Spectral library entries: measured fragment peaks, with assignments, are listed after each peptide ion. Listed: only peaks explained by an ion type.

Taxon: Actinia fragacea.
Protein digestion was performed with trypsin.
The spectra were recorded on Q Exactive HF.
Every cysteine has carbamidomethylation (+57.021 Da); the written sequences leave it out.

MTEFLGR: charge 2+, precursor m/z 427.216
```text
102.055 12 "imm E"
104.053 70 "imm M"
120.081 27 "imm F"
158.092 7 "y1-NH3"
175.118 21 "y1"
203.102 9 "internal-TE-CO"
205.100 41 "a2"
213.086 8 "internal-TE-H2O"
215.084 17 "b2-H2O"
215.113 4 "y2-NH3"
231.097 12 "internal-TE"
232.139 23 "y2"
233.094 15 "b2"
233.164 6 "internal-FL-CO"
249.122 5 "internal-EF-CO"
261.157 5 "internal-FL"
277.117 8 "internal-EF"
328.197 6 "y3-NH3"
344.126 8 "b3-H2O"
345.223 20 "y3"
378.165 5 "internal-TEF"
492.291 64 "y4"
603.320 10 "y5-H2O"
621.333 100 "y5"
722.380 90 "y6"
```
Reliability: 0.99